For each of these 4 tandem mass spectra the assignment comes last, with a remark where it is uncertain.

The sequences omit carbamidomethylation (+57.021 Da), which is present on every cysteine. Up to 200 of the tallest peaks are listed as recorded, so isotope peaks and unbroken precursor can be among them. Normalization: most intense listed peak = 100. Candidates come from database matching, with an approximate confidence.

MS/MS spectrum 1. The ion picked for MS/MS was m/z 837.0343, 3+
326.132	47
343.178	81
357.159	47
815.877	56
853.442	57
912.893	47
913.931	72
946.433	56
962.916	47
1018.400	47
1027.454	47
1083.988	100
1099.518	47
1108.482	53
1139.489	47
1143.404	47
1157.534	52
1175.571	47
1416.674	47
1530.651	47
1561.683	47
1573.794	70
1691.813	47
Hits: unassigned

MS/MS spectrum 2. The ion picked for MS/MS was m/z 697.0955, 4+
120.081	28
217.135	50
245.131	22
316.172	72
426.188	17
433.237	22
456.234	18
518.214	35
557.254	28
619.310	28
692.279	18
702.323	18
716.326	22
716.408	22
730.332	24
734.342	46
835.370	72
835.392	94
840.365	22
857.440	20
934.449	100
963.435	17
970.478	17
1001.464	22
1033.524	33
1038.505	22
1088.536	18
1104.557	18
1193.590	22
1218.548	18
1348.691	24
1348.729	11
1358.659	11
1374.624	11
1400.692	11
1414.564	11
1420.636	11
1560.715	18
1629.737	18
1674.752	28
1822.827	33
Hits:
  MIAVTTTSGTGSEVTPFAVVTDDATGQK via the M+1 peak [fairly high]
PTMs: none
Monoisotopic mass: 2783.3535 Da
Species: Escherichia coli
Marked peaks:
imm(F)	120.081
a2	217.135
b2	245.131
b3	316.172
y4	433.237
y6	619.310
y7-H2O	716.326
y7	734.342
y8	835.370
y9	934.449
y10	1033.524
y11	1104.557
b13-H2O	1218.548
y13	1348.691

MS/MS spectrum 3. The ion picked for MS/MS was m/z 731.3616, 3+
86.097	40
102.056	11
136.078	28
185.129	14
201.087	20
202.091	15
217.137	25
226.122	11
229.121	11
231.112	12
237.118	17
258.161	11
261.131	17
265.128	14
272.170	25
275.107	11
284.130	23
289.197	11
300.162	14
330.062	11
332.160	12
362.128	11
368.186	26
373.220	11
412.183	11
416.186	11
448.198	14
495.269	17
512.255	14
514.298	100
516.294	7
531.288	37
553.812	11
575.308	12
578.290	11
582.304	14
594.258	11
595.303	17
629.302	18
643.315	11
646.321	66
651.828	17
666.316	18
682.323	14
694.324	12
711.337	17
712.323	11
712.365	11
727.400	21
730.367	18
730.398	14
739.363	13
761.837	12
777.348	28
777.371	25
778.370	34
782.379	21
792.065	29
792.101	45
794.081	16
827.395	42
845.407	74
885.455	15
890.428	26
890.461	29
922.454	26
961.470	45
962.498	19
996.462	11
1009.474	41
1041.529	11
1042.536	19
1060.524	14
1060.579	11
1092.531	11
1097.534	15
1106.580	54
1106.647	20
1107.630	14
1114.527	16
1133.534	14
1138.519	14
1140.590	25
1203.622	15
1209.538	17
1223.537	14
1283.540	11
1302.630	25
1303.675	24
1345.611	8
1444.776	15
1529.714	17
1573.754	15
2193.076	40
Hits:
  IGIDLGTTNSCVAIMDGTTPR [fairly high]
PTMs: only the fixed ones
Monoisotopic mass: 2191.0613 Da
Species: Escherichia coli
Marked peaks:
imm(L/I)	86.097
y4-NH3^2	229.121
y2	272.170
y3	373.220
y5	531.288
y6	646.321
y13^2	711.337
y14^2	761.837
y7	777.348
b9	885.455
y8	890.428
y9	961.470
y10-H2O	1042.536
y10	1060.524
b11-H2O	1114.527
b13	1302.630
b15-NH3	1529.714

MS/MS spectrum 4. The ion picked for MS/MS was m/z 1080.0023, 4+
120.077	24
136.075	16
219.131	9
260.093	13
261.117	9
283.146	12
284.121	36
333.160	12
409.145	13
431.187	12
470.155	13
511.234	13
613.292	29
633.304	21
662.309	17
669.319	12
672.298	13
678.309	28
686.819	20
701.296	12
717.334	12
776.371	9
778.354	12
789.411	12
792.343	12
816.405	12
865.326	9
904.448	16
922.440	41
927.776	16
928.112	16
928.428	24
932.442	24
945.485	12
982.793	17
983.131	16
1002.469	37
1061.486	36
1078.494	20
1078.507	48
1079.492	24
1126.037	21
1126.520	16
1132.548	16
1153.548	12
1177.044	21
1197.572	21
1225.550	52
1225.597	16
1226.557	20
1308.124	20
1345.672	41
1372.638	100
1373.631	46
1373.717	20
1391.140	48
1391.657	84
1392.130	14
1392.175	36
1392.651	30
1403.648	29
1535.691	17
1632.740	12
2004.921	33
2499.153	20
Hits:
  DTEGRWSVFFFYPADFTFVCPTELGDVADHYEELQK via the M+1 peak [fairly high]
PTMs: only the fixed ones
Monoisotopic mass: 4314.9521 Da
Species: Escherichia coli
Marked peaks:
imm(Y)	136.075
b10^2	613.292
b11-NH3^2	678.309
b11^2	686.819
y16^2	922.440
y24^3	927.776
y24^3+i	928.112
y17^2	1002.469
y8	1061.486
y9	1132.548
a10	1197.572
b10	1225.550
b10+i	1226.557
b11	1372.638
b11+i	1373.631
y24^2	1391.140
y12	1403.648
b12	1535.691
b13	1632.740

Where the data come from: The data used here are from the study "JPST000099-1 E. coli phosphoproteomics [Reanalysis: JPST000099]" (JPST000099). In terms of species, the sample is from Escherichia coli. The peptides come from proteins digested with trypsin. Measured on TripleTOF 5600.